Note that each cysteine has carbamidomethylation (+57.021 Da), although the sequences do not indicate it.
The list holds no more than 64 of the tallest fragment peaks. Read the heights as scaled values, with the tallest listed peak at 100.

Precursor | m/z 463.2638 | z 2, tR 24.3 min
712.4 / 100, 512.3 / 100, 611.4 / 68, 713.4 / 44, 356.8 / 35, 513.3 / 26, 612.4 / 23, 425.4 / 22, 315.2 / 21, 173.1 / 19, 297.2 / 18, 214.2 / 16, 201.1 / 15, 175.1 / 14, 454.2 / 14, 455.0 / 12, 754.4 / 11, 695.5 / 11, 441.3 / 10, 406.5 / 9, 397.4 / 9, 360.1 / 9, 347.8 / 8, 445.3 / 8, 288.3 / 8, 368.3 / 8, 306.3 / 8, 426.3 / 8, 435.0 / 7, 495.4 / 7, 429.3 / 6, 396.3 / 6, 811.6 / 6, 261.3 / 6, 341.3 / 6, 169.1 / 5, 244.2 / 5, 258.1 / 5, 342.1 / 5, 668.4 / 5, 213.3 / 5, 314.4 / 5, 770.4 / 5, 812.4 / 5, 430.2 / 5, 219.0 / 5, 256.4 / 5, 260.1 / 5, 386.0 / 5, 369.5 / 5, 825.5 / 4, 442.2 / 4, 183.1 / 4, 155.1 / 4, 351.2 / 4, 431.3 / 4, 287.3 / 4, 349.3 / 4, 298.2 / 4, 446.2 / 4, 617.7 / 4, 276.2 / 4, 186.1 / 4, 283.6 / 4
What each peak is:
175.1  y1 +R
288.3  y2 +L
425.4  y3 +H
512.3  y4 +S
611.4  y5 +V
306.3  y5 2+
712.4  y6 +T
356.8  y6 2+
811.6  y7 +V
406.5  y7 2+
214.2  b3 +GGV
315.2  b4 +T
495.4  y4-NH3
695.5  y6-NH3
347.8  y6-H2O 2+
397.4  y7-H2O 2+
297.2  b4-H2O
396.3  b5-H2O
186.1  a3
287.3  a4
454.2  parent-H2O 2+
426.3  y3 iso1
513.3  y4 iso1
612.4  y5 iso1
713.4  y6 iso1
ID: GGVTVSHLR 99%
PTMs: none
Molecular formula: C39H68N14O12
Calculated monoisotopic mass: 924.5141 Da
Explained intensity: 71%
Cleavages seen: 7 of 8
Cleavage: one end was not made by the enzyme
Stretches of unproven order: none

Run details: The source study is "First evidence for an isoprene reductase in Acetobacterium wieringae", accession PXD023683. The sample: organism: enrichment culture (Acetobacterium wieringae and Comamonas sp.); material: cells; medium: H2/bicarbonate minimal medium; treatment: isoprene; time: 10 days. Digestion was done with trypsin. These are HCD spectra acquired on Orbitrap Fusion Lumos. Fragment m/z values are accurate only to about 0.5.